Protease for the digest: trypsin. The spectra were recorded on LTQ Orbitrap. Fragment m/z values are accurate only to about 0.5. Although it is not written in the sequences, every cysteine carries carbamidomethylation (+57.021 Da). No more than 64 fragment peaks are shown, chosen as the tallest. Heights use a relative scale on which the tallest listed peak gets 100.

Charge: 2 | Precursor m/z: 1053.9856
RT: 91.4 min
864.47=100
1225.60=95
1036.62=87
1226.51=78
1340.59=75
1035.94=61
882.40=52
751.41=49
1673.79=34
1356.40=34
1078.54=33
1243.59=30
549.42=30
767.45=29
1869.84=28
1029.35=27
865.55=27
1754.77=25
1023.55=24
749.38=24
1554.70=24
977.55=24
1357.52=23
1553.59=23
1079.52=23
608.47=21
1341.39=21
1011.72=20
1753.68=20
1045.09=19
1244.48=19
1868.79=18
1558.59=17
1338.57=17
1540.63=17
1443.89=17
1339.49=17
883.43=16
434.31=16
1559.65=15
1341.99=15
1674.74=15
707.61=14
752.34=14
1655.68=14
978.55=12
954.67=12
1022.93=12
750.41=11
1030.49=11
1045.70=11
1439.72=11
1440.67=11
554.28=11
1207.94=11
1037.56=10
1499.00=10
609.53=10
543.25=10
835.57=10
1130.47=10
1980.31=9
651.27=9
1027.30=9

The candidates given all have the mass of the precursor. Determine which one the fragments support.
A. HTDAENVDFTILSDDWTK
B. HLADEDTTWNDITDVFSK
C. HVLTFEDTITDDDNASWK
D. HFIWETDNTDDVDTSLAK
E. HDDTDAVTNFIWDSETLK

A, sequence HTDAENVDFTILSDDWTK. Matched b and y ion counts: 22 for A, 2 for B, 2 for C, 0 for D and 0 for E.

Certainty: confident, 99%
Fragment ions: 434.31 (y3), 549.42 (y4), 554.28 (b5), 651.27 (b6-NH3), 749.38 (b7-H2O), 751.41 (y6), 752.34 (y6+i), 767.45 (b7), 864.47 (y7), 865.55 (y7+i), 882.40 (b8), 883.43 (b8+i), 977.55 (y8), 978.55 (y8+i), 1029.35 (b9), 1030.49 (b9+i), 1045.09 (p-H2O²⁺), 1078.54 (y9), 1079.52 (y9+i), 1130.47 (b10), 1225.60 (y10), 1226.51 (y10+i), 1243.59 (b11), 1244.48 (b11+i), 1338.57 (b12-H2O), 1339.49 (b12-H2O+i), 1340.59 (y11), 1439.72 (y12), 1440.67 (y12+i), 1540.63 (b14-H2O), 1558.59 (b14), 1559.65 (b14+i), 1655.68 (b15-H2O), 1673.79 (b15), 1674.74 (b15+i), 1868.79 (y16)